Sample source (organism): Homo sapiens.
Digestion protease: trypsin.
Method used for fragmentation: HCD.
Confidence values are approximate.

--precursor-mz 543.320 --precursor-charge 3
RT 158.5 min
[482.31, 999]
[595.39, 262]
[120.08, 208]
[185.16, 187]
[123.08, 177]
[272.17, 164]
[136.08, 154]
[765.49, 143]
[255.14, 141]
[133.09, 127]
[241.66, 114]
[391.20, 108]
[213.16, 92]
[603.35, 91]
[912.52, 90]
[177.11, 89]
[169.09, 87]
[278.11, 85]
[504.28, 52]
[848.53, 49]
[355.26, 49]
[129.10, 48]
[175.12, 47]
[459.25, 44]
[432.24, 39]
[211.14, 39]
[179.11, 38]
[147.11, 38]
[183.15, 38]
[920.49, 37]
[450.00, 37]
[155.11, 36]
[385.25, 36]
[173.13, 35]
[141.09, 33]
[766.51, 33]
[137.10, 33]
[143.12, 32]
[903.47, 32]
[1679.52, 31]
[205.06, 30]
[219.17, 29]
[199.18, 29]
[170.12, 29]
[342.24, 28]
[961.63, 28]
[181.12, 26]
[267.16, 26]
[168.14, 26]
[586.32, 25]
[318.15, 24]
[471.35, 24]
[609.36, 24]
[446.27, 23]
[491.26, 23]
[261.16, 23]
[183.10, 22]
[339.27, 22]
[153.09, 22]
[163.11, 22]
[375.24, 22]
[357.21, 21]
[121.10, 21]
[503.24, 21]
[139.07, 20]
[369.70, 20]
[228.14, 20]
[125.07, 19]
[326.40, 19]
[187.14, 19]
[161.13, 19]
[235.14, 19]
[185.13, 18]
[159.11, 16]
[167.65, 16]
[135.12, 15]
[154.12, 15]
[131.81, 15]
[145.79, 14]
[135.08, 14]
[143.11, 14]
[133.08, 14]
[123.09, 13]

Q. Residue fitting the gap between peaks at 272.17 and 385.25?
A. The match is leucine or isoleucine (L/I): gap 113.08, residue mass 113.08.

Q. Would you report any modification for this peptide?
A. Reportable modification: yes; oxidation on M7.

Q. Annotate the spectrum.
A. 136.08: immonium Y; 175.12: y1; 183.15: internal-LP-CO; 185.16: a2; 205.06: internal-M[Oxidation]G; 211.14: internal-LP; 213.16: b2; 228.14: internal-NL; 241.66: y4 2+; 255.14: y2-NH3; 272.17: y2; 278.11: internal-YN; 318.15: internal-IM[Oxidation]G; 385.25: y3; 391.20: internal-LYN; 482.31: y4; 504.28: internal-LYNL; 586.32: b5-NH3; 595.39: y5; 603.35: b5; 765.49: y7; 848.53: y8-CH4SO; 903.47: b8-NH3; 920.49: b8

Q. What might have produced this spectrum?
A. VLYNLIM[Oxidation]GLLPLPR
Confidence: 90%
Alternatives: -

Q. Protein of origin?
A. Bcl-2-binding component 3, isoforms 1/2 (BBC3, Q9BXH1), residues 170 to 183.

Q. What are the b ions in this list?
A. b2, b5 and b8.

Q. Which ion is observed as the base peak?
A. The peak at m/z 482.31 comes from y4, that is, the last 4 residues (PLPR), charge 1+.

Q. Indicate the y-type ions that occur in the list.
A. y1, y2, y3, y4, y5 and y7.